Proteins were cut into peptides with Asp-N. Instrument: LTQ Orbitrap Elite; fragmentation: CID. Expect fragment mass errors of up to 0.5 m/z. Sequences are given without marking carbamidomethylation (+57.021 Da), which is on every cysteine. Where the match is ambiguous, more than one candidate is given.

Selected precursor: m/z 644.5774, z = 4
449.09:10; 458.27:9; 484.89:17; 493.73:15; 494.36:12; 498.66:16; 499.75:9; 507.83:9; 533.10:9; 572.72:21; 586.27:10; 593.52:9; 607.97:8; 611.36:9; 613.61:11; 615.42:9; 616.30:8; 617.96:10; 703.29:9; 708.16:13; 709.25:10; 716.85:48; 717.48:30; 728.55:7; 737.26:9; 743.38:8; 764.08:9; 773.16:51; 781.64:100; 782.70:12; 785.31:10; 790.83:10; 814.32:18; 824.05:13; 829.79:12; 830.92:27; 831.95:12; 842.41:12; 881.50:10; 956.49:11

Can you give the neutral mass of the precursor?
2574.280 Da, from (m/z − 1.00728) × 4.

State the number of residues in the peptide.
Residues: 24.

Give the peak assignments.
ion	m/z
y8	785.31
y9 +G	842.41
y10 +N	956.49
y12^2 +SK	586.27
y14^2 +FN	716.85
y15^2 +E	781.64
y16^2 +V	830.92
y17^2 +T	881.50
b7	814.32
b8^2 +T	458.27
b9^2 +V	507.83

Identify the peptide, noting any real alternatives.
[+42.0106]-SKRAAEETVEFNSKNGPGQRGTVA - 99%